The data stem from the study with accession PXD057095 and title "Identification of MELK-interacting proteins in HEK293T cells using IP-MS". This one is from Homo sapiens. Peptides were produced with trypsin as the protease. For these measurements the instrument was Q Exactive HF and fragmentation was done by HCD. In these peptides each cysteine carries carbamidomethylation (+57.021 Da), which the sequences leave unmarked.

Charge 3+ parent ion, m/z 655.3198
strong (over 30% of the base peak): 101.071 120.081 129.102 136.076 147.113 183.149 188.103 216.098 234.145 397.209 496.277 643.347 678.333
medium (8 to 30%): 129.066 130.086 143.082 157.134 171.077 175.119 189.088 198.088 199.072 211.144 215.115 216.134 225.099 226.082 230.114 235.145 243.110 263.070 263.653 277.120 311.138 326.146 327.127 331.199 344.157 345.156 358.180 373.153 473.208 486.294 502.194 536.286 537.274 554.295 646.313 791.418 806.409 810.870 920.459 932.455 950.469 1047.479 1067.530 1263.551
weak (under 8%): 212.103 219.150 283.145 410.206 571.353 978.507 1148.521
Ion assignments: 147.113 y1, 234.145 y2, 397.209 y3, 496.277 y4, 643.347 y5, 806.409 y6, 950.469 y8, 216.098 b2, 344.157 b3, 554.295 b5, 129.102 y1-H2O, 130.086 y1-NH3, 216.134 y2-H2O, 932.455 y8-H2O, 1047.479 y9-NH3, 1148.521 y10-NH3, 198.088 b2-H2O, 199.072 b2-NH3, 326.146 b3-H2O, 327.127 b3-NH3, 536.286 b5-H2O, 188.103 a2, 183.149 int PI-CO, 211.144 int PI, 212.103 int TQ-H2O, 230.114 int TQ, 283.145 int YF-CO, 311.138 int YF, 410.206 int YFV, 101.071 imm Q, 120.081 imm F, 136.076 imm Y
Match: NTQPIMNTNGSYFVYSK
Posterior probability: 0.90
Modified residues: none; Chemical formula: C87H130N22O28S; Theoretical neutral mass: 1962.9146 Da; Precursor mass error: +11.7 ppm; Stretches of unproven order: N1-T2, P4-I5, M6-N9, G10-S11